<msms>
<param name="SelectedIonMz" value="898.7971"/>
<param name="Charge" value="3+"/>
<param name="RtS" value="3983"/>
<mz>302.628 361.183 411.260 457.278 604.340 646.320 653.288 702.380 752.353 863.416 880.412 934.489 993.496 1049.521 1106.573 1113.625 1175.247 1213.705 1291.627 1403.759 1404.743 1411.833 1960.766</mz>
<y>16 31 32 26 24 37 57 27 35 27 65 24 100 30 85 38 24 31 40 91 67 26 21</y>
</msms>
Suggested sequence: KSQIFSTAADNQPTVLIQVYEGER
Confidence: 90%
Formula: C118H188N32O40; Monoisotopic mass: 2693.3661 Da; Intensity explained: 74%; Bond coverage: 11 of 23; Protein: Endoplasmic reticulum chaperone BIP (ASPBRDRAFT_25437, A0A1L9V1X6); Species: Aspergillus brasiliensis; Residues whose order the peaks leave open: K1-I4, S6-A9, N11-Q12, P13-V15, Y20-E21, G22-R24
Peak assignments:
| m/z | ion |
|---|---|
| 361.183 | y3 |
| 411.260 | internal-PTVL |
| 457.278 | b4 |
| 604.340 | b5 |
| 646.320 | b12 2+ |
| 653.288 | y5 |
| 702.380 | y12 2+ |
| 752.353 | y6 |
| 880.412 | y7 |
| 934.489 | b9 |
| 993.496 | y8 |
| 1049.521 | b10 |
| 1106.573 | y9 |
| 1291.627 | b12 |
| 1403.759 | y12 |

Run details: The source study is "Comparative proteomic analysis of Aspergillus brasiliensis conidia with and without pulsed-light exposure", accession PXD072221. The sample was prepared from Aspergillus brasiliensis CBS 101740. Experimental condition: strain: CBS 101740; material: conidia; treatment: untreated control; dose: 0 J/cm2. Digest: trypsin. Run on Q Exactive HF.